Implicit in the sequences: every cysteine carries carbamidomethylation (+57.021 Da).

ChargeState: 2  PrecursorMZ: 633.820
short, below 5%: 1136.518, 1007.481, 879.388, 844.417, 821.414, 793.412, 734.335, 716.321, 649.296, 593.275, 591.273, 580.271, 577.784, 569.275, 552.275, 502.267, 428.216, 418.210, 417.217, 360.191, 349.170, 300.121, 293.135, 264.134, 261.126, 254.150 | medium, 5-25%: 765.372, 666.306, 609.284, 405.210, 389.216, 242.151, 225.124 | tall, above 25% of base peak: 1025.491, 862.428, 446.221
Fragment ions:
b_2-NH3 225.124
b_2 242.151
int(PVG) 254.150
y_3 349.170
int(YPV) 360.191
b_3 405.210
y_4-H2O 428.216
y_4 446.221
b_4 502.267
y_5-H2O 591.273
y_5 609.284
y_6 666.306
y_7 765.372
b_7 821.414
y_8-H2O 844.417
y_8 862.428
y_9-H2O 1007.481
y_9 1025.491
y_10-NH3 1136.518
Peptide matches:
* LQYPVGYPSDK | 99%
Mods: none; Theoretical neutral mass: 1265.6292 Da; Explained intensity: 89%; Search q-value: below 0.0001; Source protein: E3 ubiquitin-protein ligase UHRF (UHRF2, F1MFX7); Residues whose order the peaks leave open: L1-Q2, S9-K11

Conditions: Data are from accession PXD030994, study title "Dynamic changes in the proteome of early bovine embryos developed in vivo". The origin of the sample is Bos taurus. Peptides were produced with trypsin as the protease. Acquisition instrument: timsTOF Pro.